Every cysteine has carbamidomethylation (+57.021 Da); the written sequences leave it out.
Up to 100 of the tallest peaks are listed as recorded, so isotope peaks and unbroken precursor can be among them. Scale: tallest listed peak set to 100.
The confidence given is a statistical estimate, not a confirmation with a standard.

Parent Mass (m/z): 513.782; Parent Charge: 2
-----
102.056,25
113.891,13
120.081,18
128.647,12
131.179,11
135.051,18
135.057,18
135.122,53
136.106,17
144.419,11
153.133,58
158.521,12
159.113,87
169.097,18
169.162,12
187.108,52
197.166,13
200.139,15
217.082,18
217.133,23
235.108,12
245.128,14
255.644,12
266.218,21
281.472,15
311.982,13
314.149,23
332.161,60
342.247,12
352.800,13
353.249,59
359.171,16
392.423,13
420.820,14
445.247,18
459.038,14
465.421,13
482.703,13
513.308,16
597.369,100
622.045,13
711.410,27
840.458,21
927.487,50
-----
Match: VSENPFSIK[Label:13C(6)]
Est. probability: 99%
Competing matches: none close
Modifications: a heavy SILAC label on K9
Elemental formula: C40[13C]6H73N11O15
Calculated mass: 1025.5489 Da
Intensity explained: 73%
From protein: Sucrase-isomaltase, intestinal (Sis, F8VQM5)
Neutral mass: 1025.549 Da
Peaks accounted for: 153.133 [y1 +K[Label:13C(6)]], 266.218 [y2 +I], 353.249 [y3 +S], 597.369 [y5 +PF], 711.410 [y6 +N], 840.458 [y7 +E], 927.487 [y8 +S], 187.108 [b2 +VS], 135.122 [y1-H2O], 136.106 [y1-NH3], 169.097 [b2-H2O], 159.113 [a2], 217.082 [int SE], 217.133 [int PF-CO], 235.108 [int FS], 245.128 [int PF], 314.149 [int PFS-H2O], 332.161 [int PFS], 359.171 [int NPF], 445.247 [int PFSI], 102.056 [imm. E], 120.081 [imm. F]

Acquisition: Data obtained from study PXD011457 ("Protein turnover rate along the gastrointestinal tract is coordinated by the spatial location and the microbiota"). The analysed material came from Mus musculus. Sample details: treatment: germ-free. Protease for the digest: trypsin. Tandem mass spectra were obtained by HCD.